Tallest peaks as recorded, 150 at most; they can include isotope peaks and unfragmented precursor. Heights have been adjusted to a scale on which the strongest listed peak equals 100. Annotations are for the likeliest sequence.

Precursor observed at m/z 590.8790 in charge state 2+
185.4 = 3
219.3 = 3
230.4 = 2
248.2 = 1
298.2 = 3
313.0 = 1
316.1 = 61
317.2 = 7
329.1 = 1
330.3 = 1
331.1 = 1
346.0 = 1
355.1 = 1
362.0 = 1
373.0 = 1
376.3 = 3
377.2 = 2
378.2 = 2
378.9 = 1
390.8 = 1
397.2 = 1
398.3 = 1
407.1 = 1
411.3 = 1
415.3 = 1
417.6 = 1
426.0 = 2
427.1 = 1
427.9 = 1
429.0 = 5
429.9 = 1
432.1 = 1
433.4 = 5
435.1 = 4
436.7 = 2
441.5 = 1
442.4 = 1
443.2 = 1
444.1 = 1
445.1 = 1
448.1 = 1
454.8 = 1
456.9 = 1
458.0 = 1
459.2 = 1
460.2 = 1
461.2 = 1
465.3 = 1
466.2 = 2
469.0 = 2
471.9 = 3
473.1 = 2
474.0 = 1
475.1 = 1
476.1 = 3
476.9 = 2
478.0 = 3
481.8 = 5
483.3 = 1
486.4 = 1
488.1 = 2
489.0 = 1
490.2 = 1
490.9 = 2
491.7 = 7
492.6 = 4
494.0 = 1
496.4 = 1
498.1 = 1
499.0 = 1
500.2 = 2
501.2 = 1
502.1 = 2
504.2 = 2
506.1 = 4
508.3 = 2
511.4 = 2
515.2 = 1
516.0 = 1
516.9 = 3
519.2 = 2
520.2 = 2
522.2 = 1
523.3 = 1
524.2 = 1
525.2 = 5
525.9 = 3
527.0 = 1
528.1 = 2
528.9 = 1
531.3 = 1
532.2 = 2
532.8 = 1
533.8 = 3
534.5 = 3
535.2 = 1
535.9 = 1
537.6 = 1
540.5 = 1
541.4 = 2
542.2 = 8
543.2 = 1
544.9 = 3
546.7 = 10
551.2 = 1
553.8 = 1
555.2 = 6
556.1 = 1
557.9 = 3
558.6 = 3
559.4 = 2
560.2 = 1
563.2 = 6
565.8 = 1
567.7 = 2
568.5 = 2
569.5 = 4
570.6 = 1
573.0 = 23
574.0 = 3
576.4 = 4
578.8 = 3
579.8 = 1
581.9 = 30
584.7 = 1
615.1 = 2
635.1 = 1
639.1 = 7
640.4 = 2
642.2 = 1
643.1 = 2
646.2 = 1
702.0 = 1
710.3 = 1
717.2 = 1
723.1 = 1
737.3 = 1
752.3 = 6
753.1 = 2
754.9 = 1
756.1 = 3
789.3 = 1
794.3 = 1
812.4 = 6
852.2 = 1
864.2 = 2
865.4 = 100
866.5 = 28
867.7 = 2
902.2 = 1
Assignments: 865.4 = b6; 316.1 = y3; 581.9 = parent-H2O++; 866.5 = b6 13C; 542.2 = b3 or y5; 752.3 = b5; 525.2 = b3-NH3; 429.0 = y4; 753.1 = b5 13C; 429.9 = y4 13C
ID: [+229.1629]-QLAPLLPSL (high)
Precursor mass error: +0.4 ppm
Matched intensity: 45%
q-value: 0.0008
Protein match: Heterogeneous nuclear ribonucleoprotein D-like (HNRNPDL, O14979)
Position in protein: 37-45
Species: Homo sapiens
Precursor neutral mass: 1179.743 Da
Cleavage: one end was not made by the enzyme

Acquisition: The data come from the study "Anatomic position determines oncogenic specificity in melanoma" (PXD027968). Sample origin: Homo sapiens. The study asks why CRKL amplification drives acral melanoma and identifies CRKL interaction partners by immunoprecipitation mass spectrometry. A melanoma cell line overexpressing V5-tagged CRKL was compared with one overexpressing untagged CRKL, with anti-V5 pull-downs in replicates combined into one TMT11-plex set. Conditions of this sample: strain: WM3918; material: melanoma cells; genotype: CRKL overexpression; extract: anti-V5 immunoprecipitation; multiplexed groups: V5-tagged CRKL bait (6 replicates) and untagged CRKL control (5 replicates). Proteins were cut into peptides with trypsin. For these measurements the instrument was Orbitrap Fusion Lumos and fragmentation was done by CID. Fragments were measured at unit resolution, so match them within 0.5 m/z.